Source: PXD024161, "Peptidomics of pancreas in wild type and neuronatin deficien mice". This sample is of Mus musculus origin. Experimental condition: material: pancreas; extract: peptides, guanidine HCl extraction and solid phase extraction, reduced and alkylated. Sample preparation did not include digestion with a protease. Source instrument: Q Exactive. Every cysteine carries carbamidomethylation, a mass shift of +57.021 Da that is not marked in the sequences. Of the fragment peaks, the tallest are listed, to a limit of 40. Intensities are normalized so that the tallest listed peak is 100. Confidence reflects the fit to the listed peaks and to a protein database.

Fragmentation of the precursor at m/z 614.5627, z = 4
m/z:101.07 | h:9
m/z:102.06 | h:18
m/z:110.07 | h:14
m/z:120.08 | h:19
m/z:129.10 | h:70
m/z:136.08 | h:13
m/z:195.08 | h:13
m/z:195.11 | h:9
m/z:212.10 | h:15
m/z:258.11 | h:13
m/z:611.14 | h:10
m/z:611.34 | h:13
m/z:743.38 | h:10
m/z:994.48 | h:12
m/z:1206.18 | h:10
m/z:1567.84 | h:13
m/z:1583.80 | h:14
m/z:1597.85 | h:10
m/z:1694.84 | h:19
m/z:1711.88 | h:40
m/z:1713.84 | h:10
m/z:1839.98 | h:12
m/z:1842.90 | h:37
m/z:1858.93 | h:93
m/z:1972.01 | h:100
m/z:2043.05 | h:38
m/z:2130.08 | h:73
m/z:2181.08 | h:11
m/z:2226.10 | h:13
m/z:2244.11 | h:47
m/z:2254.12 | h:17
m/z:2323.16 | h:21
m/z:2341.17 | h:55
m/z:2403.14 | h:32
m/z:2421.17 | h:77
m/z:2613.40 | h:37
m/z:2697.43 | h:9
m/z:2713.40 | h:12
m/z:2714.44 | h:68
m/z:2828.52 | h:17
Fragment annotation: 1711.88 is y15; 1858.93 is y16 +F; 1972.01 is y17 +I; 2043.05 is y18 +A; 2130.08 is y19 +S; 2244.11 is y20 +N; 2341.17 is y21 +P; 212.10 is b2 +NP; 258.11 is y2-H2O; 1694.84 is y15-NH3; 2226.10 is y20-H2O; 2323.16 is y21-H2O; 195.08 is b2-NH3; 101.07 is immonium Q; 102.06 is immonium E; 120.08 is immonium F
Best match: NPNSAIFGGARPREEVVQKEQE
Confidence in the match: probable, 90%
Alternatives: none close
Mods: none; Formula: C104H167N33O36; Monoisotopic mass: 2454.2251 Da; Matched intensity: 52%; Bonds covered: 7 of 21; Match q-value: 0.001